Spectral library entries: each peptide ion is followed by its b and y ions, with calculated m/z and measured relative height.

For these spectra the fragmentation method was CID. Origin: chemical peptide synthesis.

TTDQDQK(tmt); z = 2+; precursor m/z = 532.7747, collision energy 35
  862.447 (I=31) y5
  747.420 (I=31) y4
  689.274 (I=12) b6
  619.361 (I=81) y3
  561.215 (I=31) b5
  504.334 (I=100) y2
  482.251 (I=12) y6++
  446.188 (I=38) b4
  431.727 (I=100) y5++
  376.276 (I=69) y1
  374.214 (I=19) y4++
  318.130 (I=12) b3
  203.103 (I=12) b2

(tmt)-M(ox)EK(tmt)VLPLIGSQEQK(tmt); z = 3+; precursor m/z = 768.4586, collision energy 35
  1228.710 (I=62) y9
  1075.659 (I=31) b5
  1018.573 (I=23) y7
  964.550 (I=31) b13++
  964.085 (I=15) y13++
  905.489 (I=92) y6
  900.521 (I=38) b12++
  899.564 (I=23) y12++
  848.468 (I=23) y5
  835.999 (I=31) b11++
  761.435 (I=15) y4
  728.454 (I=38) b9++
  699.943 (I=100) b8++
  643.401 (I=54) b7++
  633.377 (I=31) y3
  614.859 (I=31) y9++
  586.859 (I=15) b6++
  538.333 (I=69) b5++
  509.790 (I=8) y7++
  506.248 (I=62) b2
  504.334 (I=38) y2
  481.791 (I=23) b4++
  377.206 (I=8) b1
  376.276 (I=31) y1

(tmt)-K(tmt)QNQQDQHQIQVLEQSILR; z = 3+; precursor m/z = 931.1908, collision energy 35
  1706.934 (I=7) b10
  1593.850 (I=3) b9
  1591.891 (I=21) y13
  1465.791 (I=6) b8
  1463.833 (I=5) y12
  1328.732 (I=22) b7
  1326.774 (I=29) y11
  1309.227 (I=21) b18++
  1252.685 (I=2) b17++
  1200.674 (I=68) b6
  1198.715 (I=44) y10
  1196.143 (I=2) b16++
  1152.627 (I=10) b15++
  1103.072 (I=3) y18++
  1088.597 (I=25) b14++
  1085.647 (I=53) b5
  1024.076 (I=20) b13++
  982.021 (I=2) y16++
  967.534 (I=33) b12++
  957.588 (I=28) b4
  917.992 (I=13) y15++
  858.504 (I=33) y7
  853.963 (I=69) y14++
  829.530 (I=8) b3
  797.429 (I=100) b9++
  796.449 (I=9) y13++
  745.420 (I=25) y6
  733.399 (I=68) b8++
  732.420 (I=24) y12++
  715.487 (I=9) b2
  664.870 (I=24) b7++
  663.891 (I=4) y11++
  616.378 (I=25) y5
  600.841 (I=90) b6++
  587.428 (I=10) b1
  543.319 (I=7) y9++
  488.319 (I=6) y4
  479.290 (I=5) y8++
  429.756 (I=2) y7++
  415.268 (I=7) b3++
  401.287 (I=4) y3
  358.247 (I=3) b2++
  288.203 (I=1) y2

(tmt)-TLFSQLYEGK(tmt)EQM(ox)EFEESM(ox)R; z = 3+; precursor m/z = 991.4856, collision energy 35
  1282.635 (I=40) b17++
  1218.477 (I=40) y9
  1211.651 (I=40) b8
  1080.058 (I=20) b14++
  943.383 (I=100) y7
  942.019 (I=60) b12++
  919.545 (I=40) b6
  881.403 (I=20) y12++
  877.990 (I=60) b11++
  813.469 (I=40) b10++

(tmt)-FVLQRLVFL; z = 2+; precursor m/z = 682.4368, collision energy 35
  1232.772 (I=1) b8
  1085.703 (I=13) b7
  987.635 (I=28) y8
  986.635 (I=3) b6
  888.567 (I=31) y7
  873.551 (I=1) b5
  775.482 (I=4) y6
  717.450 (I=7) b4
  647.424 (I=6) y5
  616.889 (I=100) b8++
  589.391 (I=26) b3
  543.355 (I=76) b7++
  494.321 (I=3) y8++
  493.821 (I=17) b6++
  491.323 (I=1) y4
  476.307 (I=28) b2
  437.279 (I=25) b5++
  378.239 (I=8) y3
  377.239 (I=24) b1
  279.170 (I=8) y2

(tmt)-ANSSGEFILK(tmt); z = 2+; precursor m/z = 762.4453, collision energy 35
  1223.683 (I=50) y9
  1148.615 (I=81) b9
  1109.640 (I=40) y8
  1035.531 (I=100) b8
  1022.608 (I=42) y7
  935.576 (I=45) y6
  922.447 (I=80) b7
  878.555 (I=13) y5
  775.378 (I=78) b6
  749.512 (I=68) y4
  646.336 (I=17) b5
  612.345 (I=2) y9++
  602.444 (I=42) y3
  589.314 (I=26) b4
  502.282 (I=25) b3
  489.360 (I=91) y2
  415.250 (I=27) b2
  376.276 (I=95) y1
  301.207 (I=21) b1

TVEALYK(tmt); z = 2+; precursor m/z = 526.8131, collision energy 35
  852.503 (I=10) y5
  723.460 (I=11) y4
  677.350 (I=28) b6
  652.423 (I=19) y3
  539.339 (I=100) y2
  514.287 (I=47) b5
  476.289 (I=5) y6++
  426.755 (I=18) y5++
  401.203 (I=15) b4
  376.276 (I=70) y1
  330.166 (I=5) b3
  201.123 (I=7) b2